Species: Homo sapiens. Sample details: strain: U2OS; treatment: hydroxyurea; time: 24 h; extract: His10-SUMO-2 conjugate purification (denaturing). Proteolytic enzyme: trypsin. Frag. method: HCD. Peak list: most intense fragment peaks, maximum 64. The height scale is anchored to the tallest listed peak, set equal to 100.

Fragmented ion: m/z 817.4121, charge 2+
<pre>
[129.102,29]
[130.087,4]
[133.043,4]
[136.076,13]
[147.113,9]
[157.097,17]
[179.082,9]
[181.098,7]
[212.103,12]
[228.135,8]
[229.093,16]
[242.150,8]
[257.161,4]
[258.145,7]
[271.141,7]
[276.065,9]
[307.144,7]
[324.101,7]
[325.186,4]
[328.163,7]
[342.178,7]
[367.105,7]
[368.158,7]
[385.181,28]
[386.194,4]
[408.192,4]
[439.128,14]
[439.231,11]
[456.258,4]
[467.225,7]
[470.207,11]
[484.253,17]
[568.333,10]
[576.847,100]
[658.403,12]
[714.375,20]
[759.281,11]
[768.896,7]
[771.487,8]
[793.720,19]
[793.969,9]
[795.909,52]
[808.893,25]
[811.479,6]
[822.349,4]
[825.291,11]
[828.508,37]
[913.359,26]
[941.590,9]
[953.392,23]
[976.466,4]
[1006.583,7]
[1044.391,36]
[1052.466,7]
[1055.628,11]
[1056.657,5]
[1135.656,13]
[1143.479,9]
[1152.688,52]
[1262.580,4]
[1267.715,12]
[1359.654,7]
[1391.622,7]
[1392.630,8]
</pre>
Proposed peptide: [Carbamyl]-YC[Carbamidomethyl]DPNLGLRVQQK
Probability: 99%
PTMs: carbamylation on the N-terminus and carbamidomethylation on C2
Theoretical neutral mass: 1632.8042 Da
Intensity explained: 50%
Bonds covered: 10 of 12
Neutral mass: 1632.810 Da
Identified fragments:
129.10 y1-H2O
130.09 y1-NH3
133.04 imm. C(cam)
136.08 imm. Y
147.11 y1
179.08 a1
212.10 int PN
228.14 int NL
257.16 y2-H2O
258.15 y2-NH3
276.07 int C[Carbamidomethyl]D
325.19 int PNL
367.11 b2
568.33 y10-NH3++
576.85 y10++
658.40 y5
714.38 y12++
771.49 y6
808.89 p-NH3++
811.48 y7-NH3
828.51 y7
941.59 y8
1055.63 y9
1135.66 y10-NH3
1152.69 y10
1267.72 y11
1359.65 b11